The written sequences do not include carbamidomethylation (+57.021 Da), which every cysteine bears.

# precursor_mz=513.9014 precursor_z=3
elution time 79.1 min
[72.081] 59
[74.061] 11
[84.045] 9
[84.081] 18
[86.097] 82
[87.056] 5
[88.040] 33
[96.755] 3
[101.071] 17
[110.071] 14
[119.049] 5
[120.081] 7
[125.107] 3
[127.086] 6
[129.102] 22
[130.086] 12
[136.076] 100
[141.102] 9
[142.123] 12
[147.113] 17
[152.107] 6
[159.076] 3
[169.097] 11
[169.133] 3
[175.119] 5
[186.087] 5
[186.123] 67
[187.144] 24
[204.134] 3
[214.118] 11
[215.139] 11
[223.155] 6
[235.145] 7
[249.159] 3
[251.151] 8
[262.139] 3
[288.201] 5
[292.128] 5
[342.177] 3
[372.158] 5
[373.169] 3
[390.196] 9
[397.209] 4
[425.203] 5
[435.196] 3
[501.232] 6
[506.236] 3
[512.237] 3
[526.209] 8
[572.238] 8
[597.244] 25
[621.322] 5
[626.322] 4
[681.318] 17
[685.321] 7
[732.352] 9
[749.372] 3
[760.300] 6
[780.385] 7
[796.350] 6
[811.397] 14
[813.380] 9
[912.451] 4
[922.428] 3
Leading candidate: HIDCAYVYQNEK (high, 99%)
Theoretical neutral mass: 1538.6824 Da
Mass error: -0.0 ppm
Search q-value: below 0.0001
Order not shown by the fragments: H1-I2, D3-C4, Y8-Q9, N10-E11
Peak labels: 72.081 [imm(V)]; 74.061 [y1(2+)]; 84.045 [imm(E-H2O)]; 84.081 [imm(K-NH3)]; 86.097 [imm(L/I)]; 87.056 [imm(N)]; 88.040 [imm(D)]; 101.071 [imm(Q)]; 110.071 [imm(H)]; 129.102 [y1-H2O]; 130.086 [y1-NH3]; 136.076 [imm(Y)]; 147.113 [y1]; 223.155 [a2]; 251.151 [b2]; 292.128 [YQ internal]; 373.169 [y3-NH3]; 390.196 [y3]; 501.232 [y4-NH3]; 526.209 [b4]; 597.244 [b5]; 681.318 [y5]; 760.300 [b6]; 780.385 [y6]
Likely also present: NVQLM[+15.9949]YDK [z=2] - 214.118 [b2]; 262.139 [y2]; 342.177 [b3]; 425.203 [y3]; 572.238 [y4]; 685.321 [y5]; 813.380 [y6]; 912.451 [y7]

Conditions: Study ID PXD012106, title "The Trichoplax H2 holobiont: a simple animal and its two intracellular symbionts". The origin of the sample is Trichoplax sp. H2. Experimental condition: material: whole animals. The digestion used trypsin. Instrument: Q Exactive, HCD.